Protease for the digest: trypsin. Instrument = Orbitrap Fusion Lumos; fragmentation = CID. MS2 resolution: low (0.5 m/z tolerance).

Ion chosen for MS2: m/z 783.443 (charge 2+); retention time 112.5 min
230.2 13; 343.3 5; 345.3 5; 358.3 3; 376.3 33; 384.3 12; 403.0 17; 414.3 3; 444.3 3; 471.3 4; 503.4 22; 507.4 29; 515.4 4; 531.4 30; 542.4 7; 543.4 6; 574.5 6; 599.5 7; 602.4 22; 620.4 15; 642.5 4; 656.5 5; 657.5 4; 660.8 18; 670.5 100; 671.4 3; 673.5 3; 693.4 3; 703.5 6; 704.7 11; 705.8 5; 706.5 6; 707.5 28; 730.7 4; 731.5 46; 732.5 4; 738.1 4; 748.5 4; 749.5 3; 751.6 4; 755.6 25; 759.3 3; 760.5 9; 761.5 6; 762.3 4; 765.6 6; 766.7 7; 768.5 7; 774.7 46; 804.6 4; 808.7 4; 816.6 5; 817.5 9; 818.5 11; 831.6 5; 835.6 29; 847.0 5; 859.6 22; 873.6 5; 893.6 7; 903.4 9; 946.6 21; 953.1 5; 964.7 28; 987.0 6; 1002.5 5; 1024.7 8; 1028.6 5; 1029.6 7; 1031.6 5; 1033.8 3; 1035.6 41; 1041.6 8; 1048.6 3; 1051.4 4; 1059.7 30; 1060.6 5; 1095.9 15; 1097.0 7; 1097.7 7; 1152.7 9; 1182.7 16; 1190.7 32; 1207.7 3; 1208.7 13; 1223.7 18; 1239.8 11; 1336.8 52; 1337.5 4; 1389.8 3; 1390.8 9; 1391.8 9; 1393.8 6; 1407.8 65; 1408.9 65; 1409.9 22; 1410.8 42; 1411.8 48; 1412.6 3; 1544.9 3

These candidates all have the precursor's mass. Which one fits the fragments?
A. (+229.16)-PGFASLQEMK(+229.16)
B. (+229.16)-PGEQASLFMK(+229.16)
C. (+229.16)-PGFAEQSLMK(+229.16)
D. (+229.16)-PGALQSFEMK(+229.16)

Option C.

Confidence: almost certain
Marked peaks:
mz,ion
376.3,y1
507.4,y2
620.4,y3
707.5,y4
835.6,y5
964.7,y6
1035.6,y7
1182.7,y8
1239.8,y9
384.3,b2
531.4,b3
602.4,b4
731.5,b5
859.6,b6
1059.7,b8
1190.7,b9
358.3,y1-H2O
817.5,y5-H2O
818.5,y5-NH3
1041.6,b8-H2O
503.4,a3
574.5,a4
831.6,a6
1031.6,a8
946.6,b7 or y6-H2O
774.7,parent-H2O 2+
732.5,b5 13C
1060.6,b8 13C